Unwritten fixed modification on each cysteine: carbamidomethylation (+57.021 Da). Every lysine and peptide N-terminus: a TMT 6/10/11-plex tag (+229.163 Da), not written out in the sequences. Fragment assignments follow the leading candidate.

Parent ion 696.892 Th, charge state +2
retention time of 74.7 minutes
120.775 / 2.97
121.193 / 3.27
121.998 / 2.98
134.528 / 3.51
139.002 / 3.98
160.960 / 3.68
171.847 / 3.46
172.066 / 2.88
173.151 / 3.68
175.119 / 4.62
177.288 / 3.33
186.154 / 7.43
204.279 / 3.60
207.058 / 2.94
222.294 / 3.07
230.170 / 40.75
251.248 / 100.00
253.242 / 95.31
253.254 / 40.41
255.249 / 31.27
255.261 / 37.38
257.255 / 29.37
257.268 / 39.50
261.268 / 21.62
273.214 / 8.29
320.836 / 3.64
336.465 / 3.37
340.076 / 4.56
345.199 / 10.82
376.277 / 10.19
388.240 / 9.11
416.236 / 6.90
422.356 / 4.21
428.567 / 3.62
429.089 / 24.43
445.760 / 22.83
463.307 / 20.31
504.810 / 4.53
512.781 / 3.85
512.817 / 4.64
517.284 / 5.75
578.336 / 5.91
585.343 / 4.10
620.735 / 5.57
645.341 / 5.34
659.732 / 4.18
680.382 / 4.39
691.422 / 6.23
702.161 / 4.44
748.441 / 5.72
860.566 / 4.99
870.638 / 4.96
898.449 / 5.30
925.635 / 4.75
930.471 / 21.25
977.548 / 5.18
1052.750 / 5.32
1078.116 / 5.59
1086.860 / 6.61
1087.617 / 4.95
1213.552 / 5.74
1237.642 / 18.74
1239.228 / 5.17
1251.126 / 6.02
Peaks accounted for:
- whole tag, 230.170
- b7, 930.471
- y2, 463.307
- b1, 345.199
- y1, 376.277
- a2, 388.240
- b2, 416.236
- y4, 691.422
- y3, 578.336
- b3, 517.284
- y5, 748.441
- b4, 645.341
- y7, 977.548
Putative peptide: DATQGLDSK (strong, 90%)
Elemental formula: C53[13C]8H103N13[15N]2O21
Bond coverage: 8 of 8
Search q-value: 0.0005
Protein match: Dehydrogenase/reductase (SDR family) member 1 (A0A3Q2CI36)
Taxon: Cyprinodon variegatus
Order taken from the database: none

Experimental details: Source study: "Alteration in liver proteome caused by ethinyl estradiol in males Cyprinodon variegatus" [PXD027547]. Source organism: Cyprinodon variegatus. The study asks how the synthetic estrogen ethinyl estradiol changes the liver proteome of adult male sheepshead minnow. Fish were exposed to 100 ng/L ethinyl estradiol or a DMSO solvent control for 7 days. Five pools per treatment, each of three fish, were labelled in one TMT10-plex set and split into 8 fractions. Cleavage enzyme: trypsin. Acquired on LTQ Orbitrap Elite.